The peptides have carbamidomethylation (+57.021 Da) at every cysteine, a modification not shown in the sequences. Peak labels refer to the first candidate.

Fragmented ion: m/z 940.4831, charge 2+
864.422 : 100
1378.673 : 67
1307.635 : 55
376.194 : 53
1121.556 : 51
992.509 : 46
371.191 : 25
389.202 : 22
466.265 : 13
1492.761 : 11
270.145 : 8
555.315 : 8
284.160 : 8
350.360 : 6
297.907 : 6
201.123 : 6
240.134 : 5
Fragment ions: 376.194 y4, 864.422 y8, 992.509 y9 +K, 1121.556 y10 +E, 1307.635 y11 +W, 1378.673 y12 +A, 389.202 b4, 270.145 b3-18, 371.191 b4-18, 555.315 b6-18, 201.123 internal TV
Possible identities:
1. STVTLAWEKPLYDGGSR, 90%
Elemental formula: C84H130N22O27 | Theoretical neutral mass: 1878.9476 Da | Mass error: +2.2 ppm | Matched intensity: 90% | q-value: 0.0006 | Protein: Titin (Ttn, A2ASS6) | Residues: 31438-31454 | Species: Mus musculus | Precursor neutral mass: 1878.952 Da | Residues the ladder does not order: S1-T4, P10-D13, G14-R17

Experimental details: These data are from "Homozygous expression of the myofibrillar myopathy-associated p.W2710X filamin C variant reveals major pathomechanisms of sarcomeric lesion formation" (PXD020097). The specimen is from Mus musculus. Sample details: material: soleus muscle fiber sarcoplasm, laser-microdissected; extract: tryptic digest. The digestion used trypsin. Acquisition was done on Q Exactive.